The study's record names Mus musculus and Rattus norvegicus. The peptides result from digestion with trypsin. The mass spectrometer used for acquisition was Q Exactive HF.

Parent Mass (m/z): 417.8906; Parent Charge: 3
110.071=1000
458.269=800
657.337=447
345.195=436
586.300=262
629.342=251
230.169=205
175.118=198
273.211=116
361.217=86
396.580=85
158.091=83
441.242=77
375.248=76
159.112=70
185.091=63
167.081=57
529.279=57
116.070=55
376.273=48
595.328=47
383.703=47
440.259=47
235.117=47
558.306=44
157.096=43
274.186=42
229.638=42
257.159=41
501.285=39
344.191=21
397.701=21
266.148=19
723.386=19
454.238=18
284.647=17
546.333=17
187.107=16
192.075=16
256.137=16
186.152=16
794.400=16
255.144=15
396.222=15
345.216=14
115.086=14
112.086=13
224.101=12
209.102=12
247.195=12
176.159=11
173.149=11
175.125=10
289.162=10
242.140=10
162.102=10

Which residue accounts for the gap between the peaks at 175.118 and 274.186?
The spacing comes out at 99.068. That corresponds to valine (V), residue mass 99.068.

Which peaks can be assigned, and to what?
110.071 H immonium
112.086 R-17 immonium
157.096 internal PS-28
158.091 y1-17
159.112 internal SV-28
167.081 internal PS-18
175.118 y1
185.091 internal PS
187.107 internal SV
209.102 internal AH
229.638 y4(2+)
230.169 intact tag
235.117 internal HP
257.159 y2-17
274.186 y2
289.162 y5-18(2+)
344.191 y3-17
345.195 b1
361.217 y3
397.701 b6(2+)
440.259 y4-18
441.242 y4-17
454.238 y9(2+)
458.269 y4
501.285 a3
529.279 b3
558.306 a4
586.300 b4
595.328 y5
629.342 a5
657.337 b5
723.386 y7
794.400 b6

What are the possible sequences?
(+229.16)-DPSGAHPSVR (high)